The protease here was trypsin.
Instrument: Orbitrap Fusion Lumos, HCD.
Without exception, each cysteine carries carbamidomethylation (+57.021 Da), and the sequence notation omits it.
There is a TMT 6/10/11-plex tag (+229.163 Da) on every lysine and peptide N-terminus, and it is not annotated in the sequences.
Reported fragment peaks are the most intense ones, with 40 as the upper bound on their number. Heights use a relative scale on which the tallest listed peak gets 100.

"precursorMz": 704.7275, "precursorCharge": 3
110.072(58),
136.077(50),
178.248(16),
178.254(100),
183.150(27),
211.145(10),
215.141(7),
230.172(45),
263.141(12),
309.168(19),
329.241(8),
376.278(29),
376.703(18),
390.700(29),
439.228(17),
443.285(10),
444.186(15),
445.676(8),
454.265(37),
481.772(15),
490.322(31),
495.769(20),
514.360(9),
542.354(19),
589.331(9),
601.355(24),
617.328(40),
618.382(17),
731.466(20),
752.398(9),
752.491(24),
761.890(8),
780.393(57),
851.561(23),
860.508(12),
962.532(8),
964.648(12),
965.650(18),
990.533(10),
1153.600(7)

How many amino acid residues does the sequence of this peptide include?
Number of residues: 13.

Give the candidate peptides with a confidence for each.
{"SHYYPIYVELQNK": 0.99}

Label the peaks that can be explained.
376.278 -> y1+; 490.322 -> y2+; 618.382 -> y3+; 731.466 -> y4+; 860.508 -> y5+; 454.265 -> b2+; 617.328 -> b3+; 309.168 -> b3++; 780.393 -> b4+; 390.700 -> b4++; 439.228 -> b5++; 990.533 -> b6+; 495.769 -> b6++; 1153.600 -> b7+; 601.355 -> y3-NH3+; 589.331 -> a3+; 752.398 -> a4+; 962.532 -> a6+; 183.150 -> int(PI-CO); 211.145 -> int(PI); 263.141 -> int(YV); 110.072 -> immonium H; 136.077 -> immonium Y; 230.172 -> tag ion

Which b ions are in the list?
b2, b3, b4, b5, b6 and b7.

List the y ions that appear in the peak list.
y1, y2, y3, y4 and y5.